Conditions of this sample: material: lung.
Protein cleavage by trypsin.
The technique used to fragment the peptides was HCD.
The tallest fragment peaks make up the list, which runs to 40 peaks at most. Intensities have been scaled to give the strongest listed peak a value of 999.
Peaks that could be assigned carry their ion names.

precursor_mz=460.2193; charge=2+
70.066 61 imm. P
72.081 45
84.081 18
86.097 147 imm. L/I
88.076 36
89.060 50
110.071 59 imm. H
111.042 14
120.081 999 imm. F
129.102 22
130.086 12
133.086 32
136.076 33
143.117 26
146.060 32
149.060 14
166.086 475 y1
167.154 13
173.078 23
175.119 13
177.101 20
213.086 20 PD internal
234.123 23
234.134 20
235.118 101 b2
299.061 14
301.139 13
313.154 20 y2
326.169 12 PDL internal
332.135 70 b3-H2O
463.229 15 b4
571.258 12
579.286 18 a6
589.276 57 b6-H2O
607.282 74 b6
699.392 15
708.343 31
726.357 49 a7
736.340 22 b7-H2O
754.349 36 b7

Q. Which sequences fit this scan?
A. HPDLSGFF
Chance of being right: 95%

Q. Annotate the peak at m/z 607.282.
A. m/z 607.282 represents b6, namely the first 6 residues (HPDLSG), charge 1+.

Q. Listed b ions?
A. b2, b4, b6 and b7.

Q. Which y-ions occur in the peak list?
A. y1 and y2.

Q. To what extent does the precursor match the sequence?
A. The theoretical m/z is 460.2191, which gives an error of +0.5 ppm.